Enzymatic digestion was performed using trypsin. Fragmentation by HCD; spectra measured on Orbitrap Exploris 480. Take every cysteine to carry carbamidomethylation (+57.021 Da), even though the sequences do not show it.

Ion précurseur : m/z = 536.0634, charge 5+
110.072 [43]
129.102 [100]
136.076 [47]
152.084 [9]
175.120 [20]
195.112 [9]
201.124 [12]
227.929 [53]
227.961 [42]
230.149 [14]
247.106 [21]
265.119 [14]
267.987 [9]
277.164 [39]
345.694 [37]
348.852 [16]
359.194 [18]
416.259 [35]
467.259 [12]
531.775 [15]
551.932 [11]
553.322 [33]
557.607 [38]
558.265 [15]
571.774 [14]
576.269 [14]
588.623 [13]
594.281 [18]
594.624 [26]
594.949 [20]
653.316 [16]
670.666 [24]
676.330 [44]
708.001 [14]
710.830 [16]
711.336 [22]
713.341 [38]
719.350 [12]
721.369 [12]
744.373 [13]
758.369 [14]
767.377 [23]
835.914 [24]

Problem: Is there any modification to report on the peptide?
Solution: No modifications to list.

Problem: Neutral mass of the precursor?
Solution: By the relation M = (m/z − 1.00728) × 5, M is 2675.281 Da.

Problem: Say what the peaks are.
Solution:
175.120,y1 +R
416.259,y3 +QL
553.322,y4 +H
277.164,y4++
345.694,y5++ +H
467.259,y7++ +KD
531.775,y8++ +E
653.316,y10++ +NE
710.830,y11++ +D
767.377,y12++ +L
835.914,y13++ +H
557.607,y13+++
676.330,y16+++ +DLQ
230.149,b2 +TK
359.194,b3 +E
758.369,y12-H2O++
110.072,imm. H
136.076,imm. Y
711.336,y11++ 13C

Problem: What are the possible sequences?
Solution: TKEYQDLQHLDNEEKDHHQLR
ID confidence: 99%

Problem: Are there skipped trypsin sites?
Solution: Missed cleavages: 2; C-terminal to K2 and K15.

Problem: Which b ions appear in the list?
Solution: b2 and b3.

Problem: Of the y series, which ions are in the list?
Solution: y1, y3, y4, y5, y7, y8, y10, y11, y12, y13 and y16.